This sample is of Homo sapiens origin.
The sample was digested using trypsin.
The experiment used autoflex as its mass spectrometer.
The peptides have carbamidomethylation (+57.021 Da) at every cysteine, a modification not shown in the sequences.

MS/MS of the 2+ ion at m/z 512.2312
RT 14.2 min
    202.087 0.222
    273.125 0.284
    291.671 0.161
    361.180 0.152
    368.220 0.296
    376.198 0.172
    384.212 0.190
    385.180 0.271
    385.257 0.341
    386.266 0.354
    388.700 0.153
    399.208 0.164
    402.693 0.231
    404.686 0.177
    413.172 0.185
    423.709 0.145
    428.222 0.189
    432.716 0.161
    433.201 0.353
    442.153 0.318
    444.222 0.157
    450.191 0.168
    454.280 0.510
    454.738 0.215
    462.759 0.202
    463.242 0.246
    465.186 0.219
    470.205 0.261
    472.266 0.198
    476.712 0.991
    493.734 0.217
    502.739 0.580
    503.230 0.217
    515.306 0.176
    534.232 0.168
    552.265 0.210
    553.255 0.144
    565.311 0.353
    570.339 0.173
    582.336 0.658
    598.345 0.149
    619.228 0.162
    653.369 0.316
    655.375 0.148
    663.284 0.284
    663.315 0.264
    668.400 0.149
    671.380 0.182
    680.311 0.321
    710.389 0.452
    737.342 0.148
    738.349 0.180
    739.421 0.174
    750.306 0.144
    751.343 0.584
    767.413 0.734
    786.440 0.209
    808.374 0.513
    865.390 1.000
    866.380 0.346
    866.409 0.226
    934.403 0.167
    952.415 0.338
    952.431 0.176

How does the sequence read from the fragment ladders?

Precursor at m/z 512.2312 and 2+, hence neutral mass 1022.448 Da.

y ladder (C-terminus first), start = water + proton (19.018):
y? 385.257: +366.239 = unidentified residues
y? 552.265: +167.008 = S(+79.97)
y? 680.311: +128.046 = Q
y? 751.343: +71.032 = A
y? 808.374: +57.031 = G
y? 865.390: +57.016 = G
y? 952.431: +87.041 = S
Whole peptide (MH+) minus the last y ion: 71.02 = A

What the steps support is ASGGAQS(+79.97)<366.239>; they leave the rest open.

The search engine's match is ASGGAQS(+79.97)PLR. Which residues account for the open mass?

The gap of 366.239 is PLR, calculated 366.238.
The peptide's calculated mass is 1022.455 Da.

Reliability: 99%
Matched peaks:
291.671  y5-H3PO4++
384.212  y8-H3PO4++
385.257  y3
404.686  y7++
433.201  y8++
454.280  y4-H3PO4
463.242  precursor-H3PO4++
476.712  y9++
503.230  precursor-H2O++
552.265  y4
582.336  y5-H3PO4
653.369  y6-H3PO4
663.284  y5-NH3
680.311  y5
710.389  y7-H3PO4
751.343  y6
767.413  y8-H3PO4
808.374  y7
865.390  y8
934.403  y9-H2O
952.431  y9